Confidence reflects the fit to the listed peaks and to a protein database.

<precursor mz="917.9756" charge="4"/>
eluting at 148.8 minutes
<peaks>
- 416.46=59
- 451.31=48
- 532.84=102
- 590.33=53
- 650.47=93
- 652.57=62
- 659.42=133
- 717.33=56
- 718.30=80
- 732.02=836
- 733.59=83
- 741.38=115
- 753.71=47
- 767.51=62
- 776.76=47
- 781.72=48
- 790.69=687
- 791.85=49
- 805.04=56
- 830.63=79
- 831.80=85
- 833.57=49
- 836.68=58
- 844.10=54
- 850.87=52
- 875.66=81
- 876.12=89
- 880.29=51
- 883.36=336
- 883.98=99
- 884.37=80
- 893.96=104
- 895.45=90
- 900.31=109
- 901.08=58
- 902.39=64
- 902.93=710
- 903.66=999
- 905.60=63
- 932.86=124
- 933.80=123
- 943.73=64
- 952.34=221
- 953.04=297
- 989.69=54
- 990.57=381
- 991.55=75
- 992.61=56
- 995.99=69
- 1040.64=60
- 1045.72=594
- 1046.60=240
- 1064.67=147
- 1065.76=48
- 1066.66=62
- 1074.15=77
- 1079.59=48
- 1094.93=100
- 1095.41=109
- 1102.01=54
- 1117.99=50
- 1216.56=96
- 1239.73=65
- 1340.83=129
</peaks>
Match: [TMTpro]-PSDLLC[Carbamidomethyl]PETYVWVPIEQC[Carbamidomethyl]LPSLDNSK[TMTpro]
Assignment confidence: 99%
Could also be: none in contention
PTMs: a TMTpro tag on the N-terminus, carbamidomethylation on C6, carbamidomethylation on C18 and a TMTpro tag on K26
Molecular formula: C152[13C]14H260N34[15N]4O50S2
Calculated monoisotopic mass: 3667.8763 Da
Precursor error: -0.8 ppm
Bond coverage: 14 of 25
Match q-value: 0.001
From protein: Arginyl-tRNA--protein transferase 1 (Ate1, Q9Z2A5)
Position in protein: 422-447
Measured neutral mass: 3667.873 Da
Peak identities: [(451.31, "y1"), (652.57, "y3"), (767.51, "y4"), (1064.67, "y7"), (532.84, "y7++"), (733.59, "y10++"), (902.93, "y13++"), (952.34, "y14++"), (1045.72, "y15++"), (1095.41, "y16++"), (717.33, "b4"), (830.63, "b5"), (990.57, "b6"), (1216.56, "b8"), (659.42, "b9++"), (790.69, "b11++"), (932.86, "b13++"), (893.96, "y13-H2O++"), (991.55, "b6 isotope"), (1065.76, "y7 isotope")]

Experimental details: Sample source (organism): Mus musculus. Sample details: material: retina; mixed conditions: nine mouse strains at 4, 12 and 18 months, both sexes, plus pooled carrier channel. Peptides were generated by digestion with trypsin. Instrument used: Orbitrap Eclipse. Fragmentation used: CID. Fragment masses are of low resolution, good to about 0.5 m/z.